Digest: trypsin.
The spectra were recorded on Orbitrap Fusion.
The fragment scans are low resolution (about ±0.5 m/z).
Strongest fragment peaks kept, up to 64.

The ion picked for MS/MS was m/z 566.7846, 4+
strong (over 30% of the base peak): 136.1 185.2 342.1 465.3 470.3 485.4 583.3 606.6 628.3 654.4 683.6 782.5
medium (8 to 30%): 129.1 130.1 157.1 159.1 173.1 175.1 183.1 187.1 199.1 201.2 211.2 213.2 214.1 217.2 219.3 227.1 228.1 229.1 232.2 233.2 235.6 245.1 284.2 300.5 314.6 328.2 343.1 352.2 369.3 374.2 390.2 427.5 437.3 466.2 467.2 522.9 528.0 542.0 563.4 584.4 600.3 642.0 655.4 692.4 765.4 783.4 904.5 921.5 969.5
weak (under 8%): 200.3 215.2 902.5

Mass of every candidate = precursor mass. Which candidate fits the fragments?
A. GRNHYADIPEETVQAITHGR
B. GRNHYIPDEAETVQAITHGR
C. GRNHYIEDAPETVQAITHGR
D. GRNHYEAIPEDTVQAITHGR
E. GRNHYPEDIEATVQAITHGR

Choose E, GRNHYPEDIEATVQAITHGR.

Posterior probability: 0.99
Ion assignments: Imm-Y at 136.1, y1-18 at 157.1, y1 at 175.1, y3^2 at 185.2, y2 at 232.2, b4^2 at 233.2, b3 at 328.2, y3-17 or y10^3 at 352.2, y3 at 369.3, a4 at 437.3, b4 at 465.3, b4 13C at 466.2, y4 at 470.3, b8^2 at 485.4, b9^2 at 542.0, y5 at 583.3, y5 13C at 584.4, a5 at 600.3, b10^2 at 606.6, b5 at 628.3, b11^2 at 642.0, y6 at 654.4, y6 13C at 655.4, b12^2 at 692.4, y7-17 at 765.4, y7 at 782.5, y7 13C at 783.4